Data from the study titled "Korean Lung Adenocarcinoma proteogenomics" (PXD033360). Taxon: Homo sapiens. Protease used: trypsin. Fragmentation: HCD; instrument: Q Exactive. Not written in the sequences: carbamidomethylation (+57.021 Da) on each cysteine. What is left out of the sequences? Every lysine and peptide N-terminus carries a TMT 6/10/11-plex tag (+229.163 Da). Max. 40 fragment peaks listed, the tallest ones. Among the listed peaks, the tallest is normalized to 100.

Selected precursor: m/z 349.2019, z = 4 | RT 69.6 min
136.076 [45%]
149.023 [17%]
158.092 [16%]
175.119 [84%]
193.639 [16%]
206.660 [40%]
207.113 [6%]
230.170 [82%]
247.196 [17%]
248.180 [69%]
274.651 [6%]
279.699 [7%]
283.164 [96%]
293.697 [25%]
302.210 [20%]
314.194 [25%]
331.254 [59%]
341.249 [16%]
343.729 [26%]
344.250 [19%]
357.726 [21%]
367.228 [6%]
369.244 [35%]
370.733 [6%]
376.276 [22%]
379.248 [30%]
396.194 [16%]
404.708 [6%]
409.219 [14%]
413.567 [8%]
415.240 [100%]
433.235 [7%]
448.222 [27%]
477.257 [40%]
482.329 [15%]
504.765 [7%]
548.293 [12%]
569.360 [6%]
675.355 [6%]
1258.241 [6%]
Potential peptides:
- RLSQDAYRR, near certain, 99%
PTMs: only the fixed ones | Formula: C56[13C]4H101N20[15N]O17 | Precursor error: -0.3 ppm | Cleavages seen: 6 of 8 | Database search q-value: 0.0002
Peaks accounted for:
b5++: 415.24
y4++: 283.16
y1: 175.12
tag ion: 230.17
immonium Y: 136.08
y3-NH3: 477.26
y7++: 448.22
b3++: 293.70
y2-NH3: 314.19
b4++: 357.73
y6-NH3++: 396.19
y1-NH3: 158.09
b1++: 193.64
b2-NH3: 482.33
y4-NH3: 548.29
y8++: 504.77
b3-NH3: 569.36
y6++: 404.71
y4-NH3++: 274.65